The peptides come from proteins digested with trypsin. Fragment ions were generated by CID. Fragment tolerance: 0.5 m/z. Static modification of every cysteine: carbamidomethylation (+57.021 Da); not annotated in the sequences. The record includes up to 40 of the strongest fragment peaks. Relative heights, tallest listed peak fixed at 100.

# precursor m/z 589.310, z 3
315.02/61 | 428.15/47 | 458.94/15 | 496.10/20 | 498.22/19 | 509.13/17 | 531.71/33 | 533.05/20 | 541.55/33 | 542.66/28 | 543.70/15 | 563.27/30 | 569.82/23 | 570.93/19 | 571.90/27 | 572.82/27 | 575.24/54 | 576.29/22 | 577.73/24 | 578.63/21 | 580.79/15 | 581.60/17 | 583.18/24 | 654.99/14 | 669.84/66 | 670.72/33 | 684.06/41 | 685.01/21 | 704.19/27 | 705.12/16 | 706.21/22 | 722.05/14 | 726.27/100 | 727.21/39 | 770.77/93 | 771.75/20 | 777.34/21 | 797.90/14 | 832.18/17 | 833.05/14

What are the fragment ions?
y3 +PAK 315.02; y4 +L 428.15; y5 +F 575.24; y6 +E 704.19; y8 +GA 832.18; y9^2+ +Y 498.22; y10^2+ +S 541.55; y14^2+ 777.34; b9^2+ 496.10; b10^2+ +A 531.71; b12^2+ +EF 669.84; b13^2+ +L 726.27; y5 isotope 576.29; y6 isotope 705.12

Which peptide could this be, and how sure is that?
VIGWEVSYGAEFLPAK (very strong)